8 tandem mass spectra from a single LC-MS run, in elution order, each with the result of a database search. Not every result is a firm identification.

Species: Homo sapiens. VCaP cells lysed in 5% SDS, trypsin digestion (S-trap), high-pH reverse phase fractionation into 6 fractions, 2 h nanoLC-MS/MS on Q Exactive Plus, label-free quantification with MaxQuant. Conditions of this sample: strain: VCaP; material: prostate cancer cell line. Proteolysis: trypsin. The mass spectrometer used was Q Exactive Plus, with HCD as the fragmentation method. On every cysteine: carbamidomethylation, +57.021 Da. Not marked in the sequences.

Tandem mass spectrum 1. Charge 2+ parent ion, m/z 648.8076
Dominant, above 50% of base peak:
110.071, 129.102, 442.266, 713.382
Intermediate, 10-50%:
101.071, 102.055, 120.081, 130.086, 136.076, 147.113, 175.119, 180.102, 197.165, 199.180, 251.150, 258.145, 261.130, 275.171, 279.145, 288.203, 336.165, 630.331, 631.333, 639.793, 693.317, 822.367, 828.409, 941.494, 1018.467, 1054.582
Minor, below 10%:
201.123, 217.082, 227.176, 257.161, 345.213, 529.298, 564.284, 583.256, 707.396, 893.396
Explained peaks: imm. Q at 101.07 | imm. E at 102.06 | imm. H at 110.07 | y1-18 at 129.10 | y1-17 at 130.09 | y1 at 147.11 | a2 at 251.15 | y2-18 at 257.16 | y2-17 at 258.15 | b2-18 at 261.13 | y2 at 275.17 | b2 at 279.15 | b3 at 336.17 | b5 at 564.28 | precursor-18(2+) at 639.79 | b6 at 693.32 | b7 at 822.37 | b8 at 893.40 | y9 at 1018.47
Best hit: (fo)-LHGLDEEAEQK, 85%
Mass error: +1.0 ppm
Share of listed intensity explained: 51%
Bond coverage: 8 of 10
Protein's organism: Homo sapiens

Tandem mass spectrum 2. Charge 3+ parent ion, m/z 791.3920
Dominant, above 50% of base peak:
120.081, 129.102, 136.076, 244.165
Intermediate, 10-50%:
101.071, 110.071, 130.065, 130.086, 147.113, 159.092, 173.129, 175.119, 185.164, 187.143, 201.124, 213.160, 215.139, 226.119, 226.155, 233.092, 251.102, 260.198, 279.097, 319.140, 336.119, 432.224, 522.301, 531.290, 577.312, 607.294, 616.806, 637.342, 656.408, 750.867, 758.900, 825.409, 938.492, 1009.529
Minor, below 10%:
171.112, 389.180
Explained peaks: imm. Q at 101.07 | imm. H at 110.07 | imm. Y at 136.08 | imm. W at 159.09 | y1 at 175.12 | a2 at 187.14 | b2 at 215.14 | y4 at 522.30 | b11-18(2+) at 607.29 | y7 at 825.41 | y8 at 938.49 | y9 at 1009.53
Best hit: TLQGHGHWVNTMALSTDYALR selected as M+1, 75%; TLQGHGHWVN(deam)TMALSTDYALR, 10%
Protein's organism: Homo sapiens

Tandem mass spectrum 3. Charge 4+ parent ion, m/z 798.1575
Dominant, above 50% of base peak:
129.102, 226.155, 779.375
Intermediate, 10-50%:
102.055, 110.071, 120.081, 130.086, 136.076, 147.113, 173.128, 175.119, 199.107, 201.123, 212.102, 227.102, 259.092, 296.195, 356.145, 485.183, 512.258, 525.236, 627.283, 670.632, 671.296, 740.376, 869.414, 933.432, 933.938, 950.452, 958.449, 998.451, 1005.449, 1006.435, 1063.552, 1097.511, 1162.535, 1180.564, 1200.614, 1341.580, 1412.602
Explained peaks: imm. H at 110.07 | y1-18 at 129.10 | y1-17 at 130.09 | imm. Y at 136.08 | y1 at 147.11 | a2 at 173.13 | b2 at 201.12 | b3-18 at 296.20 | y16(2+) at 933.43 | y16(2+) M+1 at 933.94 | y9 at 1063.55 | y21(2+) at 1162.54 | y10 at 1200.61
Best hit: LSIPKPNLNSTGVNMM(ox)SSVHLQQNNYGVK selected as M+3, 35%; LSIPKPNLNSTGVNM(ox)MSSVHLQQNNYGVK selected as M+3, 30%; LSIPKPN(deam)LNSTGVNMM(ox)SSVHLQQNNYGVK selected as M+2, 10%; LSIPKPNLN(deam)STGVNMM(ox)SSVHLQQNNYGVK selected as M+2, 5%
Protein's organism: Homo sapiens

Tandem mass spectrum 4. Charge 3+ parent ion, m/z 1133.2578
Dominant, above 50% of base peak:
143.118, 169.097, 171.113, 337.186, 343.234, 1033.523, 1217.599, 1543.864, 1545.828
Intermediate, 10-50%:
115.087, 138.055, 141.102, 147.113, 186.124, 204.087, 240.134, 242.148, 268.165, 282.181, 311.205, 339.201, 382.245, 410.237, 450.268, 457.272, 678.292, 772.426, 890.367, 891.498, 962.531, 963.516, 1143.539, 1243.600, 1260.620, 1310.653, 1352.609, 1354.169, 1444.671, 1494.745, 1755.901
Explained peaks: internal AP-28 at 141.10 | a2 at 143.12 | y1 at 147.11 | internal AP at 169.10 | b2 at 171.11 | internal APA at 240.13 | b3 at 242.15 | internal PGL at 268.17 | internal IAP at 282.18 | a4 at 311.21 | internal APAP at 337.19 | b4 at 339.20 | y3 at 343.23 | a5 at 382.25 | b5 at 410.24 | internal PAPAL at 450.27 | y4 at 457.27 | y15(2+) at 772.43 | y8 at 891.50 | y9 at 962.53 | y23(2+) at 1217.60 | y25(2+) at 1310.65 | y26(2+) at 1354.17 | y29(2+) at 1494.75 | y15 at 1543.86 | y17 at 1755.90
Best hit: GIAPAPALSVSPQNN(deam)HSPDPGLSNLAASYLNPVK, 40%; GIAPAPALSVSPQN(deam)NHSPDPGLSNLAASYLNPVK, 40%; GIAPAPALSVSPQ(deam)NNHSPDPGLSNLAASYLNPVK, 10%
Protein's organism: Homo sapiens

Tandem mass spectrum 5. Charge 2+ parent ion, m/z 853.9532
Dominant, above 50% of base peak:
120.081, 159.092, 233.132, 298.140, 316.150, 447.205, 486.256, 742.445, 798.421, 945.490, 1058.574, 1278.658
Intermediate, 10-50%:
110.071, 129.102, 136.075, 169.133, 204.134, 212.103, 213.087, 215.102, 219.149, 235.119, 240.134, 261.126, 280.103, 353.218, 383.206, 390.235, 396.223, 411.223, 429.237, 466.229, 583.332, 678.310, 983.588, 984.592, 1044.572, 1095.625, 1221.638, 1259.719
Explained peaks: imm. H at 110.07 | imm. F at 120.08 | imm. Y at 136.08 | b2 at 215.10 | b3-18 at 298.14 | b3 at 316.15 | b4-18 at 411.22 | b4 at 429.24 | b5 at 486.26 | y5 at 583.33 | y7 at 798.42 | y8 at 945.49 | y9 at 1058.57 | y10 at 1221.64 | y11 at 1278.66
Best hit: (fo)-SVTLGYLFSQGHLTR, 80%

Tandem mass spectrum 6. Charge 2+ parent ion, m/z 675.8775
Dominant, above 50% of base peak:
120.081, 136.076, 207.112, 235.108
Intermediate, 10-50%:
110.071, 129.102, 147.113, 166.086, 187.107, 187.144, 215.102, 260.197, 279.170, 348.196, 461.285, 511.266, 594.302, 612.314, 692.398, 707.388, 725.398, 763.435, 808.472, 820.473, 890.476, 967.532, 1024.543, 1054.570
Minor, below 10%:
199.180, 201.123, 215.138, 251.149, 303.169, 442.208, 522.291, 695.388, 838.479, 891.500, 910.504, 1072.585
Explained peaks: imm. H at 110.07 | imm. F at 120.08 | imm. Y at 136.08 | y1 at 166.09 | internal TL-28 at 187.14 | a2 at 207.11 | internal TL at 215.14 | b2 at 235.11 | internal HL at 251.15 | y2 at 279.17 | b3 at 348.20 | internal LLPH at 461.29 | internal PHLY at 511.27 | internal PHLYT at 612.31 | b6 at 695.39 | internal PHLYTL at 725.40 | b7 at 808.47 | y7 at 890.48 | b9-18 at 1054.57 | b9 at 1072.59
Best hit: YALLPHLYTLF, 99%
Mass error: +1.5 ppm
Share of listed intensity explained: 69%
Bond coverage: 7 of 10
Protein's organism: Homo sapiens

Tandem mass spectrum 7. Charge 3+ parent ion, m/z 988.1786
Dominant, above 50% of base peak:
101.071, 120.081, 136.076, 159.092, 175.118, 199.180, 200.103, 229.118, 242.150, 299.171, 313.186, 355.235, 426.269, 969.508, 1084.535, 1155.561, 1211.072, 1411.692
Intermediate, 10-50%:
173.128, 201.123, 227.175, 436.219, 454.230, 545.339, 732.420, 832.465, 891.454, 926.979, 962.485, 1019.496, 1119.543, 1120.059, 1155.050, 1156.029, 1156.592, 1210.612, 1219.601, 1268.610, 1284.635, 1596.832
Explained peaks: imm. Q at 101.07 | imm. W at 159.09 | internal TV-28 at 173.13 | y1 at 175.12 | a2 at 199.18 | internal QA at 200.10 | internal TV at 201.12 | b2 at 227.18 | internal LQ at 242.15 | internal QAV at 299.17 | internal LQA at 313.19 | b3 at 355.24 | b4 at 426.27 | y5 at 545.34 | y7 at 832.47 | y16(2+) at 891.45 | y17(2+) at 926.98 | y18(2+) at 962.49 | y8 at 969.51 | y9 at 1084.54 | y21(2+) at 1120.06 | y22(2+) at 1155.56 | y23-17(2+) at 1211.07 | y23(2+) at 1219.60 | y11 at 1284.64 | y14 at 1596.83
Best hit: ILQAVQAAEDAAGQALQQ(deam)ADHTWATVVR, 50%; ILQAVQAAEDAAGQALQQADHTWATVVR selected as M+1, 25%; ILQAVQAAEDAAGQ(deam)ALQQADHTWATVVR, 15%
Protein's organism: Homo sapiens

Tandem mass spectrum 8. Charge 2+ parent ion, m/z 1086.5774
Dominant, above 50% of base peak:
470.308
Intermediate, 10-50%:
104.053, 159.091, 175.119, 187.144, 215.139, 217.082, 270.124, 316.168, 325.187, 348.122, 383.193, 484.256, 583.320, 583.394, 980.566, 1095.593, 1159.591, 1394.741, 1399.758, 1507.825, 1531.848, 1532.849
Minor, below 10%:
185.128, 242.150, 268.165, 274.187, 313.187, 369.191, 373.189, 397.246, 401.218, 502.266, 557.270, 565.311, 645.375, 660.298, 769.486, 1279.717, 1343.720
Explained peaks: imm. M at 104.05 | imm. W at 159.09 | y1 at 175.12 | internal AI at 185.13 | a2 at 187.14 | b2 at 215.14 | y2 at 274.19 | b3 at 401.22 | y4 at 470.31 | b4-18 at 484.26 | b4 at 502.27 | b5-18 at 583.32 | y5 at 583.39 | y8-64 at 980.57 | y9-64 at 1095.59 | y9 at 1159.59 | y11-64 at 1279.72 | y11 at 1343.72 | y12-64 at 1394.74 | y13-64 at 1507.83
Best hit: TLWTVLDAIDQM(ox)WLPVVR, 70%